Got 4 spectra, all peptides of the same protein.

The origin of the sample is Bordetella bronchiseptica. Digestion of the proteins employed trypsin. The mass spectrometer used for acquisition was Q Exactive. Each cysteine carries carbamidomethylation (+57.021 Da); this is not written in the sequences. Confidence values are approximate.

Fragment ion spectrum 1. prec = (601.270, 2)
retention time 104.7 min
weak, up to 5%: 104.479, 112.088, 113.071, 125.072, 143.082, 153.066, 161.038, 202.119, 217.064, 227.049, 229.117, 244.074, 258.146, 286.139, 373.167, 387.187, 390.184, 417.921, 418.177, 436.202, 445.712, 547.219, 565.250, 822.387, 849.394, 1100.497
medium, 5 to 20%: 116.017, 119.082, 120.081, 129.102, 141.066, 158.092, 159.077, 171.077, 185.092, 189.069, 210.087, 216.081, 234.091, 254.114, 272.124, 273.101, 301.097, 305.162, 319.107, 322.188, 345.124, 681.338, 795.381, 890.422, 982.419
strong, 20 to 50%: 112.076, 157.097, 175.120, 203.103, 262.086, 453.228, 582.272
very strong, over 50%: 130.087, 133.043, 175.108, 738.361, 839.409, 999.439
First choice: TTCTGVEMFR, 99%
Peak assignments: 112.088 immonium R-NH3, 120.081 immonium F, 129.102 int. GV-CO, 133.043 immonium C(cam), 141.066 int. TG-H2O, 157.097 int. GV, 158.092 y1-NH3, 159.077 int. TG, 175.108 a2, 175.120 y1, 185.092 b2-H2O, 203.103 b2, 229.117 int. VE, 234.091 int. TC-CO, 244.074 int. TC-H2O, 258.146 int. TGV, 262.086 int. TC, 286.139 int. GVE, 301.097 int. CTG-H2O, 305.162 y2-NH3, 319.107 int. CTG, 322.188 y2, 345.124 b3-H2O, 387.187 int. TGVE, 418.177 int. CTGV, 436.202 y3-NH3, 453.228 y3, 565.250 y4-NH3, 582.272 y4, 681.338 y5, 738.361 y6, 822.387 y7-NH3, 839.409 y7, 982.419 y8-NH3, 999.439 y8, 1100.497 y9

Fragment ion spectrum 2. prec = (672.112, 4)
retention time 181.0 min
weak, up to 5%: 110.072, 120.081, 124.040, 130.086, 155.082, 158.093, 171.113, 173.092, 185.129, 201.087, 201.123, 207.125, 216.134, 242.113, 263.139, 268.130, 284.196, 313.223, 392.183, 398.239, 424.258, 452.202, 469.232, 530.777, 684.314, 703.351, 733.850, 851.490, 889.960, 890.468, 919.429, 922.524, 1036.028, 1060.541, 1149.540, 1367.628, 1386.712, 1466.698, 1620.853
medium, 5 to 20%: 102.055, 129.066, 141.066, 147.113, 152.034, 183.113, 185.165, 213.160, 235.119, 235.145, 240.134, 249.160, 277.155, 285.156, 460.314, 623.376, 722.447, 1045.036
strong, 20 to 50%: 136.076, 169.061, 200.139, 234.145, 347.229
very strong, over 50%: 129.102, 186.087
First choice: GQVLAKPGSINPHTDFTAEVYILSK, 99%
Peak assignments: 102.055 immonium E, 110.072 immonium H, 120.081 immonium F, 129.102 y1-H2O, 130.086 y1-NH3, 136.076 immonium Y, 147.113 y1, 155.082 int. PG, 158.093 a2, 169.061 b2-NH3, 173.092 int. TA, 183.113 int. SI-H2O, 185.129 int. LA, 185.165 int. VL-CO, 186.087 b2, 200.139 int. AK, 201.087 int. AE, 201.123 int. SI, 207.125 int. PH-CO, 213.160 int. VL, 216.134 y2-H2O, 234.145 y2, 235.119 int. PH, 235.145 int. VY-CO, 242.113 int. PGS, 249.160 int. YI-CO, 263.139 int. VY, 268.130 b3-NH3, 277.155 int. YI, 284.196 int. VLA, 285.156 b3, 313.223 int. LAK, 347.229 y3, 392.183 int. EVY, 398.239 b4, 460.314 y4, 623.376 y5, 722.447 y6, 851.490 y7, 922.524 y8, 1036.028 y19-H2O(2+), 1045.036 y19(2+), 1386.712 y12

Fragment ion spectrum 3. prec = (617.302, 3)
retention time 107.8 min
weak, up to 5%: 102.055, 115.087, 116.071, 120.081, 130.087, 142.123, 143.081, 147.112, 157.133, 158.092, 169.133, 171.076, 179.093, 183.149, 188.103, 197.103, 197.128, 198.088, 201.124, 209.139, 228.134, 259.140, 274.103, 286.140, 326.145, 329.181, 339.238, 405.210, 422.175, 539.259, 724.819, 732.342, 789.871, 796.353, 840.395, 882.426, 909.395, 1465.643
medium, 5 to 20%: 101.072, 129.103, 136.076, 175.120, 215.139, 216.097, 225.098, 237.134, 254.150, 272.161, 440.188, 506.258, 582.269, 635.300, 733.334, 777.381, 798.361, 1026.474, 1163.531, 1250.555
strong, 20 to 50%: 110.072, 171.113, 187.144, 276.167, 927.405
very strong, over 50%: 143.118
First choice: GITINTSHVEYETETR, 99%
Peak assignments: 102.055 immonium E, 110.072 immonium H, 136.076 immonium Y, 143.118 a2, 158.092 y1-NH3, 171.113 b2, 175.120 y1, 187.144 int. IT-CO, 188.103 int. NT-CO, 197.103 int. SH-CO, 197.128 int. IT-H2O, 198.088 int. NT-H2O, 209.139 int. HV-CO, 215.139 int. IT, 216.097 int. NT, 225.098 int. SH, 228.134 int. IN, 237.134 int. HV, 254.150 b3-H2O, 259.140 y2-NH3, 272.161 b3, 276.167 y2, 326.145 int. TSH, 329.181 int. TIN, 405.210 y3, 440.188 int. NTSH, 506.258 y4, 582.269 y9(2+), 635.300 y5, 724.819 y12-NH3(2+), 733.334 y12(2+), 789.871 y13(2+), 798.361 y6, 840.395 y14(2+), 909.395 y7-H2O, 927.405 y7, 1026.474 y8, 1163.531 y9, 1250.555 y10, 1465.643 y12

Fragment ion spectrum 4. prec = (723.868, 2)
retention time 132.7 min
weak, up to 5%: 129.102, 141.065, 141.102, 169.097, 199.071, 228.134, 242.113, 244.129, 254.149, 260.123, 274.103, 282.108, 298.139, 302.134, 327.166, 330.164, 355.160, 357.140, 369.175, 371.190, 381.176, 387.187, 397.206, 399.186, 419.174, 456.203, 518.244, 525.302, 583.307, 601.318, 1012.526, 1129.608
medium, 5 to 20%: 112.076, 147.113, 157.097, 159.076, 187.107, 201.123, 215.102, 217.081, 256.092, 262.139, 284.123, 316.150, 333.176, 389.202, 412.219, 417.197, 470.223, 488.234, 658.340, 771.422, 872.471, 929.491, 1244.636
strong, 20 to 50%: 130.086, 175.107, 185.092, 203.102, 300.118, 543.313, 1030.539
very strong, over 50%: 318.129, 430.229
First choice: TTDVTGTIDLPADK, 99%
Peak assignments: 129.102 y1-H2O, 130.086 y1-NH3, 141.065 int. TG-H2O, 141.102 int. PA-CO, 147.113 y1, 159.076 int. TG, 169.097 int. PA, 175.107 a2, 185.092 b2-H2O, 187.107 int. DV-CO, 199.071 int. TD-H2O, 201.123 int. VT, 203.102 b2, 215.102 int. DV, 217.081 int. TD, 242.113 int. TGT-H2O, 244.129 y2-H2O, 260.123 int. TGT, 262.139 y2, 284.123 int. PAD, 300.118 b3-H2O, 316.150 y3-NH3, 318.129 b3, 330.164 int. TID, 333.176 y3, 387.187 int. GTID, 389.202 a4, 397.206 int. DLPA, 399.186 b4-H2O, 412.219 y4-H2O, 417.197 b4, 430.229 y4, 518.244 b5, 525.302 y5-H2O, 543.313 y5, 658.340 y6, 771.422 y7, 872.471 y8, 929.491 y9, 1012.526 y10-H2O, 1030.539 y10, 1129.608 y11, 1244.636 y12

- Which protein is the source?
  Elongation factor Tu (tuf1, Q79G84).

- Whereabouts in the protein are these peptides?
  GITINTSHVEYETETR (60-75), TTCTGVEMFR (256-265), GQVLAKPGSINPHTDFTAEVYILSK (292-316), TTDVTGTIDLPADK (337-350).

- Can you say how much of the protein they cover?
  16% (65 of 396 residues).